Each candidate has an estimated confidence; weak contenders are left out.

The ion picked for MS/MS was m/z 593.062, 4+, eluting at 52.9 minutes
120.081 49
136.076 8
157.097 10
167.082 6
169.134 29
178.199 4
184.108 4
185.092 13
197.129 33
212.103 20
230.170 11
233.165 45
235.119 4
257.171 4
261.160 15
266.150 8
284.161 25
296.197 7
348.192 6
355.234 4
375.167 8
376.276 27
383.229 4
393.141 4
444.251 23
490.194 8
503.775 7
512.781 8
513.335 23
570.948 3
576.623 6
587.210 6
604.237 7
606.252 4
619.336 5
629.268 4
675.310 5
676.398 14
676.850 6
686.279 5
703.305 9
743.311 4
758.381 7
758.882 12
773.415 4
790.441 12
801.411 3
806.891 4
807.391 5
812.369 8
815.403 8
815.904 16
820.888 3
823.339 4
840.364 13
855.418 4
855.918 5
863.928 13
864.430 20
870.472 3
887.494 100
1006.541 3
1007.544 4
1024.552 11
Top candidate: FLSPVVPNYDNVHPNYHK(tmt)
Probability correct: 99%
Runners-up: n/a
Backbone bonds with an ion: 13 of 17 | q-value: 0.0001 | From protein: Eukaryotic translation initiation factor 3 subunit L (Eif3l, Q8QZY1) | Stretches of unproven order: F1-L2, P4-V6, N11-V12
Annotation:
120.081: imm(F)
136.076: imm(Y)
157.097: internal SP-CO
167.082: internal SP-H2O
169.134: internal PV-CO
184.108: internal PN-CO
185.092: internal SP
197.129: internal PV
212.103: internal PN
230.170: tag ion
233.165: a(2)
235.119: internal HP
257.171: y(2)++
261.160: b(2)
266.150: internal SPV-H2O
284.161: internal SPV
296.197: internal PVV
348.192: b(3)
375.167: internal PNY
376.276: y(1)
383.229: internal SPVV
393.141: internal NYD
444.251: y(5)++
490.194: internal PNYD
512.781: y(6)++
513.335: y(2)
604.237: internal PNYDN
619.336: y(8)++
676.398: y(3)
676.850: y(9)++
703.305: internal PNYDNV
758.381: y(10)++
758.882: y(10)++ 13C
773.415: y(4)-NH3
790.441: y(4)
806.891: y(11)-NH3++
807.391: y(11)-NH3++ 13C
815.403: y(11)++
815.904: y(11)++ 13C
855.418: y(12)-NH3++
855.918: y(12)-NH3++ 13C
863.928: y(12)++
864.430: y(12)++ 13C
870.472: y(5)-NH3
887.494: y(5)
1024.552: y(6)

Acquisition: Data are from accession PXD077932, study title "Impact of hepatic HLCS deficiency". The sample derives from Mus musculus. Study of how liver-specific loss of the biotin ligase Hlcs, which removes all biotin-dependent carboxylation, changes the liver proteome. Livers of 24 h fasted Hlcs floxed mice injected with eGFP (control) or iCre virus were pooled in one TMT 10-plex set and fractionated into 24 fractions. The sample: run type: fraction series; material: liver; genotype: Hlcs floxed; time: 24 h fasted; tmt mix: eGFP-injected control and iCre-injected Hlcs liver knockout; fraction: 5. The sample was digested using trypsin. MS2 spectra: HCD, acquired on Orbitrap Fusion Lumos.